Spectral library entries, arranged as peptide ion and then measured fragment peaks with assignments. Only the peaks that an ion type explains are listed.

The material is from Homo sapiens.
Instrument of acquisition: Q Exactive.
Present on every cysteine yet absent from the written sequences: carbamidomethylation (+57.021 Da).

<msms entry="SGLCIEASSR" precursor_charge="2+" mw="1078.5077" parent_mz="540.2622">
<mzs>86.097 549.262 662.345 822.374 420.220 133.043 246.127 258.145 411.692 418.174 175.119 84.045 274.122 159.076 349.183 531.255 390.180 145.060 331.142 262.150 131.082 935.465 102.055 468.232</mzs>
<intensities>100 48 42 42 21 20 14 14 11 10 10 9 9 8 7 6 6 4 4 4 3 3 3 3</intensities>
<ion>"immonium L/I" "y5" "y6" "y7" "y4" "immonium C(cam)" "internal-LC-CO" "b3" "y7++" "b4" "y1" "immonium E-H2O" "internal-LC" "internal-AS" "y3" "b5" "a4" "b2" "internal-GLC" "y2" "internal-AS-CO" "y8" "immonium E" "y8++"</ion>
</msms>
How sure: high

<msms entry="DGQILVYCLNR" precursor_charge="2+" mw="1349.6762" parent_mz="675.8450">
<mzs>301.114 937.490 824.406 725.338 101.071 414.197 1050.572 136.076 173.055 562.277 175.119 283.103 186.087 527.284 402.245 227.176 386.202 199.181 289.161 396.186 299.171 510.255 145.061 397.173 708.313 273.119 499.285 666.840</mzs>
<intensities>100 98 73 70 56 30 29 22 19 19 18 18 13 11 10 9 8 7 7 7 7 5 5 5 4 4 4 4</intensities>
<ion>"b3" "y7" "y6" "y5" "immonium Q" "b4" "y8" "immonium Y" "b2" "y4" "y1" "b3-H2O" "internal-GQ" "b5" "y3" "internal-IL" "a4" "internal-IL-CO" "y2" "b4-H2O" "internal-GQI" "b5-NH3" "a2" "b4-NH3" "y5-NH3" "a3" "a5" "precursor-H2O++"</ion>
</msms>
How sure: high